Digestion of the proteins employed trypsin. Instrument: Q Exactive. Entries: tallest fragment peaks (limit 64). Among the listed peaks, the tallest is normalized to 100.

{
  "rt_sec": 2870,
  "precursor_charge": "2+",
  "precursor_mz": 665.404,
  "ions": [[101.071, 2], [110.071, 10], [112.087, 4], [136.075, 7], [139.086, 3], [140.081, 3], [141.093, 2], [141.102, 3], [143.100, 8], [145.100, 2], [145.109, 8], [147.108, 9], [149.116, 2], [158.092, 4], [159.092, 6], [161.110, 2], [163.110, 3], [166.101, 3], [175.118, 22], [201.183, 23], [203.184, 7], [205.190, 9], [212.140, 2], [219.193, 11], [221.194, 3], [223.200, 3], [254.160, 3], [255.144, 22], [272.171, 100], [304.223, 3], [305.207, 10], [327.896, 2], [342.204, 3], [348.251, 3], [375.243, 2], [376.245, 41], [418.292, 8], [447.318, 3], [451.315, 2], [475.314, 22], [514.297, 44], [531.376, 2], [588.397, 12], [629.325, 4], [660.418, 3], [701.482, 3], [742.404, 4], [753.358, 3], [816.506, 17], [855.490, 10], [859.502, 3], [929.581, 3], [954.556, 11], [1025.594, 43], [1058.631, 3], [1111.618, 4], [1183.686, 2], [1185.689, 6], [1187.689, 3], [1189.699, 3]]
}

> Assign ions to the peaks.
175.118 = y1 +R | 272.171 = y2 +P | 514.297 = y4 +LE | 629.325 = y5 +D | 742.404 = y6 +L | 855.490 = y7 +L | 954.556 = y8 +V | 376.245 = b1 +(itraq8)-A | 475.314 = b2 +V | 588.397 = b3 +L | 701.482 = b4 +L | 816.506 = b5 +D | 929.581 = b6 +L | 1058.631 = b7 +E | 158.092 = y1-NH3 | 254.160 = y2-H2O | 255.144 = y2-NH3 | 348.251 = a1 | 447.318 = a2 | 112.087 = Imm-R-NH3

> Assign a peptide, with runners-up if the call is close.
(itraq8)-AVLLDLEPR
Posterior probability: 0.99

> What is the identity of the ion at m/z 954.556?
m/z 954.556 represents y8, namely the last 8 residues (VLLDLEPR), charge 1+.